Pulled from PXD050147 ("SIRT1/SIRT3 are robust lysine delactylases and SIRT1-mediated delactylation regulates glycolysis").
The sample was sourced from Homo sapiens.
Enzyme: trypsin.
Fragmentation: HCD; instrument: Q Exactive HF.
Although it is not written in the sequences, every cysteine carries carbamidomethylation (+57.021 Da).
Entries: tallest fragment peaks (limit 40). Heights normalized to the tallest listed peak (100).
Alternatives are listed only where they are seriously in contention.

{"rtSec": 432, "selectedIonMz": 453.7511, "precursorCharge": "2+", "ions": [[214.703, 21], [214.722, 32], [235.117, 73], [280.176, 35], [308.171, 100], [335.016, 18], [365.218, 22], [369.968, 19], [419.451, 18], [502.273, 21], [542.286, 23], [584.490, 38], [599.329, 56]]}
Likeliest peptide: K[+42.0106]HPHFAK, probability 0.98
Mods: acetylation on K1
Theoretical neutral mass: 905.4872 Da
Backbone bonds with an ion: 3 of 6
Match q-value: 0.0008
From protein: Hexokinase-2 (HK2, P52789)
Protein positions: 419-425
Protein's organism: Homo sapiens
Neutral mass: 905.488 Da
Order not fixed by the main ion series: K1-H2, F5-K7
Fragment matches: 235.117 int. HP; 280.176 a2; 308.171 b2; 365.218 y3; 502.273 y4; 542.286 b4; 599.329 y5